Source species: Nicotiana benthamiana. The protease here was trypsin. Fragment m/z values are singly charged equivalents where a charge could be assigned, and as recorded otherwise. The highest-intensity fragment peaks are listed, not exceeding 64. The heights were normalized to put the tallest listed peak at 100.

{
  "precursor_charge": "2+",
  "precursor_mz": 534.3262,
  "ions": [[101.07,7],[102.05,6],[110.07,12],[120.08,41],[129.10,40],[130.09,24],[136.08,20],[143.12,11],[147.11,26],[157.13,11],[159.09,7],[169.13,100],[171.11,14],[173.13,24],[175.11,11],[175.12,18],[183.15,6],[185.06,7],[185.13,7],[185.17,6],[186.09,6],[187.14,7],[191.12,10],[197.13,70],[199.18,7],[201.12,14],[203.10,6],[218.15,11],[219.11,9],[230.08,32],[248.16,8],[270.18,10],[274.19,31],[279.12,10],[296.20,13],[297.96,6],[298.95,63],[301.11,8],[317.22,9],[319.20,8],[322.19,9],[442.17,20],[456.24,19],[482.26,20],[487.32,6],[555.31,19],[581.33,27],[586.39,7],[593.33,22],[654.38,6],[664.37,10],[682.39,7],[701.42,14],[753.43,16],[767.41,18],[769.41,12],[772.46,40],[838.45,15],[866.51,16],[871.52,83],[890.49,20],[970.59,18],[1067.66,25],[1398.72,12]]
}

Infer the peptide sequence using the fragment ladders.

The precursor sits at m/z 534.3262 with charge 2+, so the neutral mass is 1066.638 Da.

The y series goes from the C-terminus, and its starting value is water plus a proton (19.018):
y1 147.11: +128.09 = K
y2 218.15: +71.04 = A
y3 317.22: +99.07 = V
y5 487.32: +170.10 = maybe A + V, or G + L/I; order not shown
y6 586.39: +99.07 = V
y7 701.42: +115.03 = D
y8 772.46: +71.04 = A
y9 871.52: +99.06 = V
y10 970.59: +99.07 = V
Spacing between the final y ion and MH+: 97.06 = P

b series read N-terminus first; origin at a proton (1.007):
b2 197.13: +196.12 = maybe P + V; order not shown
b3 296.20: +99.07 = V
b(n) 482.26: +186.06 = maybe W, or A + D, or E + G; order not shown
b(n) 581.33: +99.07 = V

Together the steps give PVVADV<gap 170.10>VAK, with each open stretch written as its mass.

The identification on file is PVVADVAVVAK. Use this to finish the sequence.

170.10: AV, 170.106 by calculation
Total: 1066.639 Da calculated, 1066.638 Da from the precursor.

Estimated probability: 0.99
What each peak is: 169.13: a2, 871.52: y9, 197.13: b2, 772.46: y8, 129.10: y1-H2O, 581.33: b6, 147.11: y1, 130.09: y1-NH3, 482.26: b5, 970.59: y10, 171.11: int. VA, 701.42: y7, 201.12: y2-NH3, 296.20: b3, 143.12: int. VA-CO, 218.15: y2, 270.18: int. VVA, 317.22: y3, 586.39: y6, 487.32: y5